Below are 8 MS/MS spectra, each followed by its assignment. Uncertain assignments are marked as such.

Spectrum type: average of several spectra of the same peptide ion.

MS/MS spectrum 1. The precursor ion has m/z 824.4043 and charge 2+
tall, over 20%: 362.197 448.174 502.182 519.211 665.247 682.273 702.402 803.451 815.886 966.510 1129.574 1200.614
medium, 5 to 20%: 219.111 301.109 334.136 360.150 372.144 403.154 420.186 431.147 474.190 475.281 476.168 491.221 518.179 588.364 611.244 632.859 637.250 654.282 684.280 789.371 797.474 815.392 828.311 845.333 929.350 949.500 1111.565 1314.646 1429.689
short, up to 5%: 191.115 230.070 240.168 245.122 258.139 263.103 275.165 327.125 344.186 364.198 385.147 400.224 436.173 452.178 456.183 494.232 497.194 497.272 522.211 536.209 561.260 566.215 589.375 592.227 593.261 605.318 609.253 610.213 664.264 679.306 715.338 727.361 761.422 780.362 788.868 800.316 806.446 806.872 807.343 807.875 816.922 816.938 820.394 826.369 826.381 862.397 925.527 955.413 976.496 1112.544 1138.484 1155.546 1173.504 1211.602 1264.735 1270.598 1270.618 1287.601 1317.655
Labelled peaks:
y2 +QK 275.165
y3 +S 362.197
y4 +L 475.281
y5 +L 588.364
y6 +N 702.402
y7 +T 803.451
y8 +Y 966.510
y9 +Y 1129.574
y10 +A 1200.614
y11 +N 1314.646
y12 +D 1429.689
y12(2+) 715.338
y13(2+) +F 788.868
b2 +AF 219.111
b3 +D 334.136
b4 +N 448.174
b5 +A 519.211
b6 +Y 682.273
b7 +Y 845.333
b10 +TNL 1173.504
y2-NH3 258.139
y3-H2O 344.186
y9-H2O 1111.565
y9-NH3 1112.544
y13-NH3(2+) 780.362
b4-NH3 431.147
b5-NH3 502.182
b6-H2O 664.264
b6-NH3 665.247
b7-NH3 828.311
b8-NH3 929.350
a2 191.115
a4 420.186
a5 491.221
a6 654.282
precursor-H2O(2+) 815.392
precursor-NH3(2+) 815.886
int. DN 230.070
int. FD 263.103
int. DNA 301.109
int. YY 327.125
y5 M+1 589.375
Top hit: AFDNAYYTNLLSQK
Probability correct: 0.99
Alternative assignments: none close
Explained intensity: 72%; Order not shown by the fragments: Q13-K14

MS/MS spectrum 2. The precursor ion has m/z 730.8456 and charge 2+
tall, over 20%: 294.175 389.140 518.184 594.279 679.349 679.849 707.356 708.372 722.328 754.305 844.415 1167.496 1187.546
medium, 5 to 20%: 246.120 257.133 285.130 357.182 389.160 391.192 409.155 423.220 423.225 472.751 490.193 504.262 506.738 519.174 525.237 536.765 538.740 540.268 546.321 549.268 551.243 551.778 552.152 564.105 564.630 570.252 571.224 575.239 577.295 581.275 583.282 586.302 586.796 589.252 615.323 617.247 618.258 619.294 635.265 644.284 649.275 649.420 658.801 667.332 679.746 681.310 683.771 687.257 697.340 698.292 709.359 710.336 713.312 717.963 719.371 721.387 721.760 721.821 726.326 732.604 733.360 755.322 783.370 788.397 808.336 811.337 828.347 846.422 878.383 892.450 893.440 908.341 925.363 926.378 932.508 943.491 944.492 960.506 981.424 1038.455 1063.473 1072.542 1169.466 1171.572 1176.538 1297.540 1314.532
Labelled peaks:
y2 +FK 294.175
y3 +E 423.225
y6 +GNI 707.356
y7 +H 844.415
y8 +V 943.491
y9 +E 1072.542
y9(2+) 536.765
y10 +D 1187.546
y10(2+) 594.279
b3 +C[+57.0215]LD 389.140
b4 +E 518.184
b5 +V 617.247
b6 +H 754.305
b7 +G 811.337
b8 +N 925.363
b9 +I 1038.455
b10 +E 1167.496
b11 +F 1314.532
b8-NH3 908.341
b10-H2O(2+) 575.239
b11-NH3 1297.540
b11-NH3(2+) 649.275
a2 246.120
a4 490.193
a5 589.252
precursor-H2O(2+) 721.821
precursor-NH3(2+) 722.328
Top hit: C[+57.0215]LDEVHGNIEFK
Probability correct: 0.99
Alternative assignments: none close
Explained intensity: 41%; Order not shown by the fragments: C1-L2

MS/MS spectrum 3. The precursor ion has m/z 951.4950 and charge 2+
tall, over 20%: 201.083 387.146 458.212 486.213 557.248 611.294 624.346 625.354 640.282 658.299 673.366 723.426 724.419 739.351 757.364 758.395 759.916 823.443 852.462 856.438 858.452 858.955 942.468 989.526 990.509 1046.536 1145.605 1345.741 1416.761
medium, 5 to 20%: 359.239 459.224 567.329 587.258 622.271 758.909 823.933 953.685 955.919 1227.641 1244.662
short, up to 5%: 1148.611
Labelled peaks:
y3 +IAR 359.239
y5 +HA 567.329
y6 +G 624.346
y7 +V 723.426
y8 +E 852.462
y9 +H 989.526
y10 +G 1046.536
y11 +V 1145.605
y12 +V 1244.662
y13 +T 1345.741
y13(2+) 673.366
y14 +A 1416.761
y17(2+) +AEV 858.452
b4 387.146
b5 +V 486.213
b6 +A 557.248
b7 +T 658.299
b8 +V 757.364
b9 +V 856.438
y12-NH3 1227.641
b7-H2O 640.282
b8-H2O 739.351
a5 458.212
precursor-H2O(2+) 942.468
int. AE 201.083
y17(2+) M+1 858.955
Top hit: ADAEVATVVGHEVGHAIAR
Probability correct: 0.99
Alternative assignments: none close
Explained intensity: 77%; Order not shown by the fragments: A1-D2, A3-E4, H15-A16, I17-R19

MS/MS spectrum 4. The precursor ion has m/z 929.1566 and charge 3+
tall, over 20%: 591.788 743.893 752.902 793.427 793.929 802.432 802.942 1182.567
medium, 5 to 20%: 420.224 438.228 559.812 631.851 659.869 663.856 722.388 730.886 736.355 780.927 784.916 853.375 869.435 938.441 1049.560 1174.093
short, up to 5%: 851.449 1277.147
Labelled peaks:
y7 736.355
y9 +TT 938.441
y11 +PF 1182.567
y11(2+) 591.788
b11 1049.560
b16(2+) 752.902
b17(2+) +V 802.432
b16-H2O(2+) 743.893
b17-H2O(2+) 793.427
b17-H2O(2+) M+1 793.929
b17(2+) M+1 802.942
Top hit: AAPVTAARPDVPLGSTVPFTTM[+15.9949]QGAVSK
Probability correct: 0.60
Alternative assignments: none close

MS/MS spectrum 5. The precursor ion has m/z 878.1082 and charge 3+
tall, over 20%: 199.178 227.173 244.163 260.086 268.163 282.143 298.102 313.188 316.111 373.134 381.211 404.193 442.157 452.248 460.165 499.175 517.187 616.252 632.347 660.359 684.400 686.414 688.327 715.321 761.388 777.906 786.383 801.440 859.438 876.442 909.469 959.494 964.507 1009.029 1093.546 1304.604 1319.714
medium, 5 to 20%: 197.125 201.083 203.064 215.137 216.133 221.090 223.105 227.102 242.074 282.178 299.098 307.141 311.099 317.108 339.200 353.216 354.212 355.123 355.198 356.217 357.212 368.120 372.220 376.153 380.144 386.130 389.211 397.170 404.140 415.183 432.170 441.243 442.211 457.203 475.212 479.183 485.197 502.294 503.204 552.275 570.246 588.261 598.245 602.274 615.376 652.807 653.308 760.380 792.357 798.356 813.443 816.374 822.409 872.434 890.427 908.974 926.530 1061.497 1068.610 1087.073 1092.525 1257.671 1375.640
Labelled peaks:
y2 +PK 244.163
y3 +Q 372.220
y6 +PSK 684.400
y7 +E 813.443
y8 +L 926.530
y15(2+) 777.906
y16(2+) +Y 859.438
y17(2+) +V 908.974
y18(2+) +T 959.494
y19(2+) +V 1009.029
y21(2+) +GV 1087.073
b3 +[+42.0106]-ASD 316.111
b4 +G 373.134
b5 +S 460.165
b6 +G 517.187
b7 +V 616.252
b8 +V 715.321
b9 +T 816.374
y3-H2O 354.212
y3-NH3 355.198
b3-H2O 298.102
b4-H2O 355.123
b5-H2O 442.157
b6-H2O 499.175
b7-H2O 598.245
b9-H2O 798.356
a5 432.170
a7 588.261
precursor-NH3(3+) 872.434
int. SDG-H2O 242.074
int. SDG 260.086
int. PSK 313.188
int. DGSG 317.108
int. ELL 356.217
int. GVVT 357.212
int. PSKQ 441.243
y17(2+) M+1 909.469
Top hit: [+42.0106]-ASDGSGVVTVYGSNGAELLEPSKQPK
Probability correct: 0.99
Alternative assignments: none close
Explained intensity: 44%; Order not shown by the fragments: A1-D3, G12-L18, P21-K23, P25-K26

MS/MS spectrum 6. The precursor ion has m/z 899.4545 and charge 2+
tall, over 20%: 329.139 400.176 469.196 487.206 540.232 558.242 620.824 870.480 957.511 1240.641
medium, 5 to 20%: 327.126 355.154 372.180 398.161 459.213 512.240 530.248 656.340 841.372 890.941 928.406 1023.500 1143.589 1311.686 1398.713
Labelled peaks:
y8 870.480
y9 +S 957.511
y10 +W 1143.589
y11 +P 1240.641
y11(2+) 620.824
y12 +A 1311.686
y12(2+) 656.340
y13 +S 1398.713
b4 329.139
b5 +A 400.176
b6 +S 487.206
b7 +A 558.242
b9 +PW 841.372
b10 +S 928.406
b6-H2O 469.196
b7-H2O 540.232
a5 372.180
a6 459.213
a7 530.248
precursor-NH3(2+) 890.941
Top hit: AAADASAPWSPEEALLAK
Probability correct: 0.90
Alternative assignments: none close
Explained intensity: 92%; Order not shown by the fragments: A1-D4, P11-K18

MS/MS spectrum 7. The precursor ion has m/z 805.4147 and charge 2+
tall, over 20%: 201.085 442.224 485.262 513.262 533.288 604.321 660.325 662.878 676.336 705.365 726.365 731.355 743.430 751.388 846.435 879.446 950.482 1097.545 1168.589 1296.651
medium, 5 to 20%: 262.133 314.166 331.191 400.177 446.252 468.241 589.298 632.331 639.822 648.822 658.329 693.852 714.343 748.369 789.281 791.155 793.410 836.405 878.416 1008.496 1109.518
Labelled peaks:
y2 +DK 262.133
y4 +AL 446.252
y5 +S 533.288
y6 +A 604.321
y7 +F 751.388
y8 +Q 879.446
y9 +A 950.482
y10 +F 1097.545
y11 +A 1168.589
y12 +Q 1296.651
y12(2+) 648.822
y13(2+) +L 705.365
b2 +AE 201.085
b3 +L 314.166
b4 +Q 442.224
b5 +A 513.262
b6 +F 660.325
b7 +A 731.355
y12-H2O(2+) 639.822
b7-NH3 714.343
a5 485.262
a6 632.331
Top hit: AELQAFAQFASALDK
Probability correct: 0.99
Alternative assignments: none close
Explained intensity: 69%; Order not shown by the fragments: A1-E2, A12-L13, D14-K15

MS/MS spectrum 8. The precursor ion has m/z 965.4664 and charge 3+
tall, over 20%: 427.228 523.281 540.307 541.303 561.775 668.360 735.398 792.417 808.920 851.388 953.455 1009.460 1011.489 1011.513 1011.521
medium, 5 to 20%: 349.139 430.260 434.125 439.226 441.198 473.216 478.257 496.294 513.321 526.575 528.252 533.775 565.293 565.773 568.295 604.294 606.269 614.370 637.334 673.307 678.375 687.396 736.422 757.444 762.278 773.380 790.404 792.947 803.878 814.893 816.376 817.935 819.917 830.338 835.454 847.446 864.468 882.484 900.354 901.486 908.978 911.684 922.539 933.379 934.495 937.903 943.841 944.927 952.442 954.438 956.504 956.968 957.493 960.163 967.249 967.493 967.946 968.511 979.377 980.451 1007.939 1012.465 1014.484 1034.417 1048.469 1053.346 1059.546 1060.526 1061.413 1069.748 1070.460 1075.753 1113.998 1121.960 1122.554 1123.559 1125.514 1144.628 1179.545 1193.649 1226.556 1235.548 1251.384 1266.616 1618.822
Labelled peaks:
y4 478.257
y5 +S 565.293
y6 +I 678.375
y7 +G 735.398
y8 +G 792.417
y9 +C[+57.0215] 952.442
y10 +G 1009.460
y11 +I 1122.554
y11(2+) 561.775
y21(2+) 1113.998
b4 427.228
b5 +I 540.307
b6 +Q 668.360
b8 +TL 882.484
b9 +E 1011.521
y6-CH4SO 614.370
y18-H2O(2+) 933.379
b5-NH3 523.281
b8-H2O 864.468
int. ESC[+57.0215]G 434.125
b5 M+1 541.303
y11 M+1 1123.559
Top hit: ANQLIQTLESC[+57.0215]GWEAAIGC[+57.0215]GGISM[+15.9949]LAK
Probability correct: 0.99
Alternative assignments: none close
Explained intensity: 38%; Order not shown by the fragments: A1-L4, T7-L8, S10-A16, M24-K27

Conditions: The sample derives from Zea mays. How were the ions fragmented? By CID.